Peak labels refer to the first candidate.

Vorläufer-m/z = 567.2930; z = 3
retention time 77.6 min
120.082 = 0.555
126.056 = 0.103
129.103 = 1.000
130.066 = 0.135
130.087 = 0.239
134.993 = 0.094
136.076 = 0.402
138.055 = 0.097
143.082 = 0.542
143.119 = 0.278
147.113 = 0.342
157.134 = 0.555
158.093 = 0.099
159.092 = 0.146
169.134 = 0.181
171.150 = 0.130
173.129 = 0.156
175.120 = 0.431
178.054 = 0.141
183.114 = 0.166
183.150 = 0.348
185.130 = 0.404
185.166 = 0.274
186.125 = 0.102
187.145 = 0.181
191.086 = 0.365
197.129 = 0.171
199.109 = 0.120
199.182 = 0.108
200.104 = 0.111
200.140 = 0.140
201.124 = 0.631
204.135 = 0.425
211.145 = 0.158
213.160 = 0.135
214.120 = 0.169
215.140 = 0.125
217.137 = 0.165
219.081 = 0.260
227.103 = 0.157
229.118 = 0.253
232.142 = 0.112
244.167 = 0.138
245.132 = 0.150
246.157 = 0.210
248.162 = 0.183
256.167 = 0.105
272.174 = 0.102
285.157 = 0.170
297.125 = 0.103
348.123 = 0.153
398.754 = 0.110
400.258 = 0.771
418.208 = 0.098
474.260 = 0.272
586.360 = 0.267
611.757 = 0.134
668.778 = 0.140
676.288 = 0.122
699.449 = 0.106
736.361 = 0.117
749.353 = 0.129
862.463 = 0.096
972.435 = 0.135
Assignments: 147.113: y1+ | 204.135: y2+ | 400.258: y4+ | 586.360: y6+ | 699.449: y7+ | 398.754: y8++ | 219.081: b2+ | 348.123: b3+ | 129.103: y1-H2O+ | 130.087: y1-NH3+ | 186.125: y2-H2O+ | 191.086: a2+
Ranking:
* SMEVLDDGGPISVPVGK 99%
Monoisotopic mass: 1698.8498 Da | Precursor mass error: +4.3 ppm | Species: Kuenenia stuttgartiensis

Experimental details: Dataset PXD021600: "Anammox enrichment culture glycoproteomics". Organisms in this study: Candidatus Kuenenia stuttgartensis and Candidatus Brocadia sapporoensis. Experimental condition: material: enrichment culture biomass. Proteins were cut into peptides with trypsin. Mass spectrometer: Q Exactive. Fragmentation method: HCD.